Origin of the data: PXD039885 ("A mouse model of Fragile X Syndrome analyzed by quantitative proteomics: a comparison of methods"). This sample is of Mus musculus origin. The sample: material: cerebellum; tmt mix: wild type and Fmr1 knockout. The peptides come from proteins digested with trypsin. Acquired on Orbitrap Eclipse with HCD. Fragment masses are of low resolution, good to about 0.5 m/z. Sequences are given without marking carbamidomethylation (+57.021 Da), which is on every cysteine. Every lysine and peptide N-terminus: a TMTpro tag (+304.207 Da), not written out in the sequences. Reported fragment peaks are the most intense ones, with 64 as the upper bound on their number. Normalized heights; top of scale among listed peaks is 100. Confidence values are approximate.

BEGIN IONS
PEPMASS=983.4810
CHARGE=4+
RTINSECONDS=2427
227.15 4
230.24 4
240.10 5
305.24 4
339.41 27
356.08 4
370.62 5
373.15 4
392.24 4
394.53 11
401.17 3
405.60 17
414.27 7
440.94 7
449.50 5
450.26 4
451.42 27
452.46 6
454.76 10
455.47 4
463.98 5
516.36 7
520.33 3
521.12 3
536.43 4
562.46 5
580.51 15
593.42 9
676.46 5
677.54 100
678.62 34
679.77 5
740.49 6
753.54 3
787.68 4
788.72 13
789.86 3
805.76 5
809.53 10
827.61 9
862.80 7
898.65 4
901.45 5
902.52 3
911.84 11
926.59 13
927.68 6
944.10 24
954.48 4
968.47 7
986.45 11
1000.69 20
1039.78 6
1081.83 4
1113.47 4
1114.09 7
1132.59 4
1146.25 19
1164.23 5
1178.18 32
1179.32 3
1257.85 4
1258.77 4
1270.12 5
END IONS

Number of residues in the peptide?
Its length is 31 residues.

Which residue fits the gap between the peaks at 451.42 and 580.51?
The spacing comes out at 129.09. That corresponds to glutamate (E), residue mass 129.04.

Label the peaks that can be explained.
451.42 [y1 +K]; 580.51 [y2 +E]; 677.54 [y3 +P]; 339.41 [y3++]; 449.50 [b2 +SG]; 536.43 [b3 +S]; 593.42 [b4 +G]; 740.49 [b5 +M(ox)]; 827.61 [b6 +S]; 926.59 [b7 +V]; 562.46 [y2-H2O]; 809.53 [b6-H2O]; 452.46 [y1 isotope]; 678.62 [y3 isotope]; 927.68 [b7 isotope]

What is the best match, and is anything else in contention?
SGSGM(ox)SVISSSSVDQRLPEEPSSEDEQQPEK
Reliability: secure, 99%
Could also be: none found

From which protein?
Intersectin-1 (Itsn1, Q9Z0R4), residues 313 to 343.